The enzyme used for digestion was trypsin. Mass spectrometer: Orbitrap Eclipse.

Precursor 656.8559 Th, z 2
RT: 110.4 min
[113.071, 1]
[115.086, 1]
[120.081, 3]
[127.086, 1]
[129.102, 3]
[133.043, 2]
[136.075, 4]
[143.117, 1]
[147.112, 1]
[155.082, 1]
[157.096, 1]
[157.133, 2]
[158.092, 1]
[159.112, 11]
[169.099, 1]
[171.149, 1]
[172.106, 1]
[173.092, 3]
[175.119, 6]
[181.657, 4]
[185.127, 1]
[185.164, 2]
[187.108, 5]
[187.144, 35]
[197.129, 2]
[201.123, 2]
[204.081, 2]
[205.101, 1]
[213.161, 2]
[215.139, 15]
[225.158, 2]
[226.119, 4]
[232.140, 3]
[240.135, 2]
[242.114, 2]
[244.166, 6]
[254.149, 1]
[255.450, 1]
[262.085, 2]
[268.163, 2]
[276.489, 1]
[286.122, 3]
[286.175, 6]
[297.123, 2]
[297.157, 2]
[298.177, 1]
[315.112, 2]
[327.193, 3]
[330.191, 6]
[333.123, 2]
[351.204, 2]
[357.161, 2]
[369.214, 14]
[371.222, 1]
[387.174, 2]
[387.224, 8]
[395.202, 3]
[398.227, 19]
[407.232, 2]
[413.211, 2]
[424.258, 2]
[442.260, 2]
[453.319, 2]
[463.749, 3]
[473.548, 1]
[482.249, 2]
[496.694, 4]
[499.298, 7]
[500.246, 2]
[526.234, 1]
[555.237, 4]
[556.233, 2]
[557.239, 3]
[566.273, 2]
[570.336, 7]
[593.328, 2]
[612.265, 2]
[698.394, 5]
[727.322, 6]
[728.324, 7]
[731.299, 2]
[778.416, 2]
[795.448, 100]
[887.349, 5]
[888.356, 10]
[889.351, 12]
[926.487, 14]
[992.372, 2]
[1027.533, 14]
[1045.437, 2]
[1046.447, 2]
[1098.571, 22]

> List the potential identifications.
TIATMPQAPAGVR, probability 99%

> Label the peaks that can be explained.
int(GV-CO) at 129.102, int(AT-H2O) at 155.082, int(GV) at 157.096, int(IA-CO) at 157.133, y1-NH3 at 158.092, int(AP) at 169.099, int(AT) at 173.092, y1 at 175.119, int(IA) at 185.127, a2 at 187.144, b2-H2O at 197.129, b2 at 215.139, int(PQ) at 226.119, int(APA) at 240.135, b3-H2O at 268.163, b3 at 286.175, int(PQA) at 297.157, int(MPQ) at 357.161, b4-H2O at 369.214, b4 at 387.224, y8 2+ at 398.227, y9 2+ at 463.749, y5 at 499.298, y6 at 570.336, y7 at 698.394, y8-NH3 at 778.416, y8 at 795.448, y9 at 926.487, y10 at 1027.533, y11 at 1098.571
Probable second peptide in the scan: SVLTC[+57.0215]ATSTGVC[+57.0215]ATC[+57.0215]YGR/3 at m/z 655.29, with b2 at 187.108, y2 at 232.140, y3 at 395.202, y4 at 555.237, y6 at 727.322, y7 at 887.349